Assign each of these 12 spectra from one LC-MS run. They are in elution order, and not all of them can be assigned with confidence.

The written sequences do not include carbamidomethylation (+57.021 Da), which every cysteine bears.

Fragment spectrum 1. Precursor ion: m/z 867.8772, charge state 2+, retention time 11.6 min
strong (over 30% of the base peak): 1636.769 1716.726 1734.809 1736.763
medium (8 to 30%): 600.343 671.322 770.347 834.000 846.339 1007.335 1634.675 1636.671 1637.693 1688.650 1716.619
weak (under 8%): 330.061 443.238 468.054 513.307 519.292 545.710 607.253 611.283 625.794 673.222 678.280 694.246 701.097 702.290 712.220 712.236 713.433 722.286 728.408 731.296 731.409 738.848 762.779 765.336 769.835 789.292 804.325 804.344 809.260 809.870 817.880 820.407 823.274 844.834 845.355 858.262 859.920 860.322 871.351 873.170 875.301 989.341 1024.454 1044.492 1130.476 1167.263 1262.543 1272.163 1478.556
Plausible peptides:
  KEES(ph)HSNDQSPQIR - 50%
  KEESHS(ph)NDQSPQIR - 35%
The doubt is over which residue is modified.
Marked peaks (top candidate):
mz,ion
513.307,y4
600.343,y5
625.794,y11-H3PO4(2+)
673.222,b5-H2O
728.408,y6
989.341,b8-H2O
1007.335,b8
1044.492,y9

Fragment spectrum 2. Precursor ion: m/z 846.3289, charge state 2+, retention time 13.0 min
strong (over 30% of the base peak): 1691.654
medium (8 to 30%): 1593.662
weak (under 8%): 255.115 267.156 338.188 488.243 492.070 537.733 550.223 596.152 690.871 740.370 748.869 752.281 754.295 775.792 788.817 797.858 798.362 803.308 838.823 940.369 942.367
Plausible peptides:
  DRDYSDHPSGGSY(ph)R - 30%
  DRDYSDHPSGGS(ph)YR - 30%
  DRDYSDHPS(ph)GGSYR - 25%
The doubt is over which residue is modified.
Marked peaks (top candidate):
mz,ion
550.223,b4
752.281,b6
788.817,y13(2+)
803.308,y7
940.369,y8
1691.654,p

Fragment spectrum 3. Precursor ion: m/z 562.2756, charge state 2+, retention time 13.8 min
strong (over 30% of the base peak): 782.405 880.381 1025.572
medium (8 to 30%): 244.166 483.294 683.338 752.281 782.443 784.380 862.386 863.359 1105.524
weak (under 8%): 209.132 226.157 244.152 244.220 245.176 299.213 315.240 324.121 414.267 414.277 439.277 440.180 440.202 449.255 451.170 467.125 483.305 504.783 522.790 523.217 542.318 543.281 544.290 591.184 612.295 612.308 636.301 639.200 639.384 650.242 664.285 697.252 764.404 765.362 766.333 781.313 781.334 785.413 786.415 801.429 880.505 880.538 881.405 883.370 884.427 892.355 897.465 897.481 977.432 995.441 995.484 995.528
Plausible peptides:
  KLTAS(ph)PSDPK - 99%
Marked peaks:
mz,ion
226.157,y2-H2O
244.166,y2
315.240,a3
414.267,b4
483.294,b5-H3PO4
543.281,y5
612.295,y6-H3PO4
683.338,y7-H3PO4
765.362,b7
781.313,y7
782.405,b8-H3PO4
784.380,y8-H3PO4
862.386,b8-H2O
863.359,b8-NH3
880.381,b8
897.465,y9-H3PO4
977.432,b9
995.441,y9

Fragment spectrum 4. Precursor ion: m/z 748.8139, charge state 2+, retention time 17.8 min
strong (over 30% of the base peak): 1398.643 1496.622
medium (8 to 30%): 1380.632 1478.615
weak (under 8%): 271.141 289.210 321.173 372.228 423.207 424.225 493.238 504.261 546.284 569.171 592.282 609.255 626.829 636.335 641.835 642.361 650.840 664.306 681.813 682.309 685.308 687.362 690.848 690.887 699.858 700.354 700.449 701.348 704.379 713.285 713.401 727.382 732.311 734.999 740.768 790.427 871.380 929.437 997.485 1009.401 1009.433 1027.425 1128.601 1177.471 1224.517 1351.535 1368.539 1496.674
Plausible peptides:
  RYPSSIS(ph)SS(ph)PQK - 65%
  RYPSSIS(ph)S(ph)SPQK - 15%
  RYPSS(ph)ISSS(ph)PQK - 5%
The doubt is over which residue is modified.
Marked peaks (top candidate):
mz,ion
372.228,y3
504.261,b4
704.379,b6
871.380,b7
1177.471,y10

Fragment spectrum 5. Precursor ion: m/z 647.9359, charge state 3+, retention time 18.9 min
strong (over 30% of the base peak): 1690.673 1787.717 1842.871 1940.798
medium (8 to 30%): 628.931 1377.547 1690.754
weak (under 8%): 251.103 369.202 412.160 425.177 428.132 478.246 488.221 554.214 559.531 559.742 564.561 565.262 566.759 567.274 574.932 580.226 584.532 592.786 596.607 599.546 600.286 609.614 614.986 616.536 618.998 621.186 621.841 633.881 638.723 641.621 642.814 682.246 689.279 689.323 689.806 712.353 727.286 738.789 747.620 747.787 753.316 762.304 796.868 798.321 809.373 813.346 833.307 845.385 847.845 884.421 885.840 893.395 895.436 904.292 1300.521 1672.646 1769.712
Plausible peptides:
  GPPPTDPY(ph)GRPPPY(ph)DR - 90%
Marked peaks:
mz,ion
554.214,internal-PY(ph)GR
559.742,b10(2+)
565.262,b6
628.931,y15(3+)
689.279,y10(2+)
727.286,y5
1377.547,y10
1672.646,y13-H2O
1690.673,y13
1769.712,y14-H2O
1787.717,y14

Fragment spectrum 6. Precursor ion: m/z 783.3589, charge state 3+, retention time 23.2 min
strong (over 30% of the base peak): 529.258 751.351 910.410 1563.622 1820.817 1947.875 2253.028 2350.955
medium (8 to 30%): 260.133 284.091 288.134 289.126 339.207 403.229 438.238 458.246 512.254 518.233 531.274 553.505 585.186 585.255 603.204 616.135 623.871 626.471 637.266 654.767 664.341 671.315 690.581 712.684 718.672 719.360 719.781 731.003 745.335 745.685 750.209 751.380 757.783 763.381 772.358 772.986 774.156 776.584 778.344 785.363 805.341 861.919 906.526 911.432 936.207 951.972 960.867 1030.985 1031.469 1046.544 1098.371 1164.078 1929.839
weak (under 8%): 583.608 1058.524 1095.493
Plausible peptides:
  ASEIQPLQGTNENRENS(ph)PAGR - 90%
Marked peaks:
mz,ion
529.258,b5
805.341,y14(2+)
910.410,y16(2+)
1030.985,y18(2+)
1095.493,y19(2+)
1929.839,y17-H2O
1947.875,y17

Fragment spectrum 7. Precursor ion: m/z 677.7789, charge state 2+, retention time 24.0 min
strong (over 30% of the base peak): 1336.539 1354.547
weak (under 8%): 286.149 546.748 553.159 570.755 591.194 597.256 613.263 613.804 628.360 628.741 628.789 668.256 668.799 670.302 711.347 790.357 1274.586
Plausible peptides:
  ERDY(ph)PFYER - 85%
Marked peaks:
mz,ion
286.149,b2
597.256,y4-NH3
613.263,y8(2+)
628.789,p-H3PO4(2+)
711.347,y5
1354.547,p

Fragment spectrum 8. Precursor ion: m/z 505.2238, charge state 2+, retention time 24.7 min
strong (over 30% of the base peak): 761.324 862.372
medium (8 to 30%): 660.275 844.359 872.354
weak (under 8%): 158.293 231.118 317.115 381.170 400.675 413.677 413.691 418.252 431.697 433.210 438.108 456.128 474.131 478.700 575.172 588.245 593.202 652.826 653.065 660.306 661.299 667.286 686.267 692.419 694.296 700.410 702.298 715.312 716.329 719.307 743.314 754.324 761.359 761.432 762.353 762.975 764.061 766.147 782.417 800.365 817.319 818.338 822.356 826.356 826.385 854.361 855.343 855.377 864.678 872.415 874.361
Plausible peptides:
  FTTY(ph)EIR - 95%
Marked peaks:
mz,ion
381.170,y5(2+)
431.697,y6(2+)
474.131,internal-TY(ph)E
575.172,internal-TTY(ph)E
593.202,b4
660.275,y4
743.314,y5-H2O
761.324,y5
817.319,b6-H2O
844.359,y6-H2O
862.372,y6

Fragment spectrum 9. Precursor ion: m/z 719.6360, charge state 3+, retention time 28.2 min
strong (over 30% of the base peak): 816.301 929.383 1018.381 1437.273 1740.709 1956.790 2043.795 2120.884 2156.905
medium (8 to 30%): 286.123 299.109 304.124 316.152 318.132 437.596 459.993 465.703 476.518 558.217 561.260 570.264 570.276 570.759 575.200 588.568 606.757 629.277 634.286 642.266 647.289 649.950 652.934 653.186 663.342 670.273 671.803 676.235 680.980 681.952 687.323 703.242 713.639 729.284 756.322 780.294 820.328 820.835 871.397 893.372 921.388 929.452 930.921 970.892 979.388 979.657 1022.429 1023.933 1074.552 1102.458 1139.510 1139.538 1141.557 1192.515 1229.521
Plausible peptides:
  LSDTTEY(ph)QPILSSY(ph)SHR - 99%
Marked peaks:
mz,ion
316.152,b3
318.132,internal-DTT
561.260,y9-H2O(2+)
570.264,y9(2+)
629.277,b6-H2O
634.286,y10(2+)
647.289,b6
652.934,y15(3+)
713.639,p-H2O(3+)
729.284,y5
816.301,y6
820.328,y12(2+)
820.835,y12(2+) M+1
921.388,y14(2+)
929.383,y7
1018.381,b8
1022.429,y16(2+)
1139.538,y9
1740.709,y13
1956.790,y15
2043.795,y16
2156.905,p

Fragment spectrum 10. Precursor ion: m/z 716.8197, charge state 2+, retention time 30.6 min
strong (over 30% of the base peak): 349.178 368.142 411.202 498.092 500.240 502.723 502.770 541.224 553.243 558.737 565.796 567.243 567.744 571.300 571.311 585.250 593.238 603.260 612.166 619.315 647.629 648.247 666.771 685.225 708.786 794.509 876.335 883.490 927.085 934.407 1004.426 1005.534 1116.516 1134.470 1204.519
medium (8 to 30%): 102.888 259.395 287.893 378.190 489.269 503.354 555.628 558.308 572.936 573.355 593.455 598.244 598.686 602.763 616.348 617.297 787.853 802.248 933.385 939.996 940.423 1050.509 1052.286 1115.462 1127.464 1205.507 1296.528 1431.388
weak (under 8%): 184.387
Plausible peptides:
  EVAEAY(ph)EVLSDK - 90%
Marked peaks:
mz,ion
349.178,y3
500.240,b5
502.723,y8(2+)
558.737,y9-NH3(2+)
567.243,y9(2+)
567.744,y9(2+) M+1
602.763,y10(2+)
933.385,y7
1004.426,y8
1115.462,y9-H2O
1204.519,y10

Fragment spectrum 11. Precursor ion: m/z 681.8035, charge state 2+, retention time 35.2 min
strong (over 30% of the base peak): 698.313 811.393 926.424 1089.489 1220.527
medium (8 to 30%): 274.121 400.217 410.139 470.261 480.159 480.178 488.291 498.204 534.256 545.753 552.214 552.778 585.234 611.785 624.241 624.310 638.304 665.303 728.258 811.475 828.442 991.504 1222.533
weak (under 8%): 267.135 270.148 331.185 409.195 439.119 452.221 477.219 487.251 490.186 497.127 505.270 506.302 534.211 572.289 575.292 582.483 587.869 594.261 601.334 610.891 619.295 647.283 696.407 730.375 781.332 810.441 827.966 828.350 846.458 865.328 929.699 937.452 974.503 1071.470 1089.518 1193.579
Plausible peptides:
  AAMYDIISS(ph)PSK - 65%
  AAMYDIISSPS(ph)K - 35%
The doubt is over which residue is modified.
Marked peaks (top candidate):
mz,ion
274.121,b3
400.217,y4-H3PO4
410.139,internal-MYD
480.178,y4-H2O
487.251,y5-H3PO4
498.204,y4
505.270,internal-YDII
534.211,b5-H2O
552.214,b5
585.234,y5
647.283,b6-H2O
665.303,b6
698.313,y6
811.393,y7
828.442,y8-H3PO4
926.424,y8
991.504,y9-H3PO4
1071.470,y9-H2O
1089.489,y9
1193.579,y11-H3PO4
1220.527,y10

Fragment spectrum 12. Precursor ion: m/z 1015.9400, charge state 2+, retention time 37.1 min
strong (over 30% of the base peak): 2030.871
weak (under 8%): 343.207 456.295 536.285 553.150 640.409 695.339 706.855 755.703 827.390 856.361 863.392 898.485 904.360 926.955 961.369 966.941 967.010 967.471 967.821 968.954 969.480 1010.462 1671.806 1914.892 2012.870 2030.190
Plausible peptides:
  HGS(ph)GPNIILTGDSS(ph)PGFSK - 30%
  HGS(ph)GPNIILTGDSSPGFS(ph)K - 15%
  HGS(ph)GPNIILTGDS(ph)SPGFSK - 10%
The doubt is over which residue is modified.
Marked peaks (top candidate):
mz,ion
856.361,b8
863.392,y9-H3PO4
904.360,y8
961.369,y9
966.941,p-H3PO4(2+)
2030.871,p

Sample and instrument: The origin of the sample is Homo sapiens. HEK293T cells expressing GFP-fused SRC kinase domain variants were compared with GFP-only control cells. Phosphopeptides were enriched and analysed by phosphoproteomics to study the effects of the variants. Conditions of this sample: strain: HEK293T; material: cell lysate; extract: TiO2 phosphopeptide enrichment. The proteins had been digested by trypsin.